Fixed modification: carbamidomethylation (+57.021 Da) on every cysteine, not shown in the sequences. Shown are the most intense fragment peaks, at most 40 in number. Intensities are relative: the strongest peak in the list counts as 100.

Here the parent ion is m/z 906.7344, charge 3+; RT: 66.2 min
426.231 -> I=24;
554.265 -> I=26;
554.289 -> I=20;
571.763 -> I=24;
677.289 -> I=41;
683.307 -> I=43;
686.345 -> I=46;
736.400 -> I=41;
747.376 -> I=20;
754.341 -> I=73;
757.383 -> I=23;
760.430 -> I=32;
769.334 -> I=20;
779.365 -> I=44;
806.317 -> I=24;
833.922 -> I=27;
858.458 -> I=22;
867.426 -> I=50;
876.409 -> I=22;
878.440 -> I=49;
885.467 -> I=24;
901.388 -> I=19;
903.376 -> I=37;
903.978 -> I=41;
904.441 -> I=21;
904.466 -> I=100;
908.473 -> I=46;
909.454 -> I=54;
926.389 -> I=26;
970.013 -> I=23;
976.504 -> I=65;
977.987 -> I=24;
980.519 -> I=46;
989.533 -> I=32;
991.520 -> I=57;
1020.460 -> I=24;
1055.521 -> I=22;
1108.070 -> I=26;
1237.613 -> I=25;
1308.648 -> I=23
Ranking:
- REEFDPEYDNDAEQLLAEMEFK	90%
Mods: none; Calculated monoisotopic mass: 2717.1803 Da; Precursor error: +0.4 ppm; Intensity explained: 28%; Cleavages seen: 9 of 21; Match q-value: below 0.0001; Neutral mass: 2717.181 Da; Stretches of unproven order: R1-D5, P6-E7, Y8-D11, E13-Q14, M19-K22
Fragment matches: y4 (554.27); y5 +E (683.31); y6 +A (754.34); y7 +L (867.43); y8 +L (980.52); y10 +EQ (1237.61); y11 +A (1308.65); b5 (677.29); b7 +PE (903.38); b15^2 (926.39)

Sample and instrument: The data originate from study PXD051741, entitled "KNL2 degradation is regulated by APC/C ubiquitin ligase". In terms of species, the sample is from Arabidopsis thaliana. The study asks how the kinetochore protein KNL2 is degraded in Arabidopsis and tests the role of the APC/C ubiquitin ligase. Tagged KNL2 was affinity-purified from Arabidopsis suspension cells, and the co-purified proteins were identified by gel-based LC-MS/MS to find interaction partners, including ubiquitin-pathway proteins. The sample: extract: IgG bead affinity purification, in-gel tryptic digest. The proteins had been digested by trypsin. The measurements were made on maXis.